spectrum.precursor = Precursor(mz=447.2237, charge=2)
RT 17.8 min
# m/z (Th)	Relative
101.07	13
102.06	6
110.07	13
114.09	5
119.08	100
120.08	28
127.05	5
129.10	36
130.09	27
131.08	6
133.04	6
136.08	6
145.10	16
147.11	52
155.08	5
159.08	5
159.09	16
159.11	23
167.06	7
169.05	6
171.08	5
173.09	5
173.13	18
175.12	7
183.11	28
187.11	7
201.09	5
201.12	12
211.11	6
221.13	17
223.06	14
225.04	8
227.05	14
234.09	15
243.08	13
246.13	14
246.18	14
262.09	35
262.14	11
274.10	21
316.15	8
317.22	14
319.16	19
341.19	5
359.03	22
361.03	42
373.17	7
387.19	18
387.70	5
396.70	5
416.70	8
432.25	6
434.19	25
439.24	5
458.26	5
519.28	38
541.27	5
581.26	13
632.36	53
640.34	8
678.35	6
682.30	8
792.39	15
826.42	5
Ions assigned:
| m/z | ion |
|---|---|
| 147.11 | y1 |
| 246.18 | y2 |
| 317.22 | y3 |
| 432.25 | y4 |
| 519.28 | y5 |
| 632.36 | y6 |
| 792.39 | y7 |
| 396.70 | y7++ |
| 262.09 | b2 |
| 129.10 | y1-H2O |
| 130.09 | y1-NH3 |
| 387.70 | y7-H2O++ |
| 234.09 | a2 |
| 274.10 | SDA internal |
| 316.15 | LSD internal |
| 373.17 | SDAV internal |
| 387.19 | LSDA internal |
| 133.04 | imm C(cam) |
Possible identities:
  TC[Carbamidomethyl]LSDAVK - secure
Mods: carbamidomethylation on C2; Calculated mass: 892.4324 Da; Error: +0.5 ppm; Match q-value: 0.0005; Observed mass: 892.433 Da; Specificity: one end was not made by the enzyme; Order not shown by the fragments: none

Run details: Digestion was done with trypsin. MS2 spectra: HCD, acquired on Q Exactive HF.